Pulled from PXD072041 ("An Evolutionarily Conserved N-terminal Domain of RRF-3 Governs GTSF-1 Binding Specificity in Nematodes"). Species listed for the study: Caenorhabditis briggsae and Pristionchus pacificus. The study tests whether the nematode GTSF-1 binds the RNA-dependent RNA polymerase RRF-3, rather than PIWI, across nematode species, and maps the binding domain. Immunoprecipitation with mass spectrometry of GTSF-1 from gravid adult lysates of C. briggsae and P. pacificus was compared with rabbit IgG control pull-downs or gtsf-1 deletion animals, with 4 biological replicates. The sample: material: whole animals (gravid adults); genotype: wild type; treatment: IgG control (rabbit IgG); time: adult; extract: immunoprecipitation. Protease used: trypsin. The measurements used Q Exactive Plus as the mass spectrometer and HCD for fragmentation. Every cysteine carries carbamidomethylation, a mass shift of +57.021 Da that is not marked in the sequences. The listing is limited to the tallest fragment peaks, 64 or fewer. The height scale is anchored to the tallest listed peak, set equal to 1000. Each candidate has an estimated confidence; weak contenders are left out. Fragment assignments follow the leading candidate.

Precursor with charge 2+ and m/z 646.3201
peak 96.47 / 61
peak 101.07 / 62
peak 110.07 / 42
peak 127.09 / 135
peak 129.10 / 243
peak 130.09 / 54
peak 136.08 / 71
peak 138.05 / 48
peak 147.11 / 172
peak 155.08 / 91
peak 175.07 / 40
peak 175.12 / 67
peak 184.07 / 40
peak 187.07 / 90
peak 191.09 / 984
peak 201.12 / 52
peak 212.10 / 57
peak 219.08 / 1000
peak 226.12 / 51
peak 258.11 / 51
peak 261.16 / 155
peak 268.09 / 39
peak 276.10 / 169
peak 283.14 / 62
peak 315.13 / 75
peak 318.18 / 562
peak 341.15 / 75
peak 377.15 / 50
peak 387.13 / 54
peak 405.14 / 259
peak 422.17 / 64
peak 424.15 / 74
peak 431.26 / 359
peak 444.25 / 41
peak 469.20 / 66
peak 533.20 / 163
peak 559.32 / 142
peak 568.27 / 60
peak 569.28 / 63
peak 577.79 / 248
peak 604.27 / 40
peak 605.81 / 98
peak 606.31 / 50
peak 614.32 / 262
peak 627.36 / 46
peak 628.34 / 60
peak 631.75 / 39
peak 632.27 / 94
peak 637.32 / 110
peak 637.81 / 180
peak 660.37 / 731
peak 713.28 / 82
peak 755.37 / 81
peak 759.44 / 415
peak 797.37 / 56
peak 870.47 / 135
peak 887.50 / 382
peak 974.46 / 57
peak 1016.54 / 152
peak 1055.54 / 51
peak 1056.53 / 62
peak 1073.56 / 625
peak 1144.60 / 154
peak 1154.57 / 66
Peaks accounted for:
219.08	b2
191.09	a2
660.37	y6
1073.56	y10
318.18	y3
759.44	y7
887.50	y8
431.26	y4
614.32	p-CH4SO^2
405.14	b4
129.10	y1-H2O
637.81	p-NH3^2
147.11	y1
276.10	b3
533.20	b5
261.16	y2
1144.60	y11
1016.54	y9
559.32	y5
870.47	y8-NH3
637.32	p-H2O^2
632.27	b6
155.08	b2-CH4SO
187.07	internal GE
315.13	internal GEQ
341.15	b4-CH4SO
469.20	b5-CH4SO
101.07	immonium Q
1056.53	y10-NH3
568.27	b6-CH4SO
212.10	b3-CH4SO
974.46	b9
130.09	y1-NH3
387.13	b4-H2O
201.12	internal VT
1055.54	y10-H2O
258.11	internal EQ
377.15	a4
444.25	y8^2
604.27	a6
Sequence: M(ox)AGEQVTQLGNK - very strong, 99%
Molecular formula: C52H90N16O20S
Matched intensity: 84%
Cleavages seen: 11 of 11
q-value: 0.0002
Source protein: Calcium-transporting ATPase (WBGene00203721, A0A2A6CBV6)
Position in protein: 543-554
Protein's organism: Pristionchus pacificus
Order not shown by the fragments: none